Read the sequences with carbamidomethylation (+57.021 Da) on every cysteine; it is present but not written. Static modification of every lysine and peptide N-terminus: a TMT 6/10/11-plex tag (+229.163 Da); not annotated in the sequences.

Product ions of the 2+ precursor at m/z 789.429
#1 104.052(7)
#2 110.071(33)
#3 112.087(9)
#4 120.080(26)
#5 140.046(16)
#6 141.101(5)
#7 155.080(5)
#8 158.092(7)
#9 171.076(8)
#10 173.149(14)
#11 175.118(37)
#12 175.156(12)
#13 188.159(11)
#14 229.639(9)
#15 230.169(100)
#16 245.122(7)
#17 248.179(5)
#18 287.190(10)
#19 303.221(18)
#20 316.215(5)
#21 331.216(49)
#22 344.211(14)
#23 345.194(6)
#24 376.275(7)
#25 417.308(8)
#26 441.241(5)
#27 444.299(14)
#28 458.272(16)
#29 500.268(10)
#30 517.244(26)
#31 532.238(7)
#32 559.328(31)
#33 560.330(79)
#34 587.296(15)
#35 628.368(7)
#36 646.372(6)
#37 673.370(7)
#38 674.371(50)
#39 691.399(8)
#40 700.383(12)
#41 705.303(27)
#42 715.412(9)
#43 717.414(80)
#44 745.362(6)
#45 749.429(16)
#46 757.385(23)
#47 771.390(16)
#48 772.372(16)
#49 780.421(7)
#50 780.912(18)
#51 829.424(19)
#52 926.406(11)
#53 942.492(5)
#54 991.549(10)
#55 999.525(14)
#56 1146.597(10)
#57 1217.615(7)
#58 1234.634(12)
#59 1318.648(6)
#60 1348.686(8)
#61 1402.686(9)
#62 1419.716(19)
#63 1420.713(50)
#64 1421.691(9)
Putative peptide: NGGEIELGFAVSR
Match confidence: confident
Elemental formula: C66[13C]4H113N18[15N]O22 | Explained intensity: 31% | Cleavages seen: 9 of 12 | Neutral mass: 1576.843 Da
Peak labels:
y1	175.118
y7	749.429
y9	991.549
y12	1234.634
b1	344.211
b4	587.296
b5	700.383
b6	829.424
b7	942.492
b8	999.525
b9	1146.597
b10	1217.615
y1-NH3	158.092
y2-NH3	245.122
a1	316.215
prec-H2O++	780.421
prec-NH3++	780.912
imm(R-NH3)	112.087
imm(F)	120.080
cleaved tag	230.169

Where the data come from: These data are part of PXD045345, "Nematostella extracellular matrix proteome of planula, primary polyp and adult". Sample organism: Nematostella vectensis. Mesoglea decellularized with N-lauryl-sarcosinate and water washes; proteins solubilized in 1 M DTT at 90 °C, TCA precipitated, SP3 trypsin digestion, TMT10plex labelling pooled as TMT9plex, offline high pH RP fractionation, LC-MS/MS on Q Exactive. Experimental condition: material: decellularized mesoglea (extracellular matrix). Digestion protease: trypsin. Instrument = Q Exactive.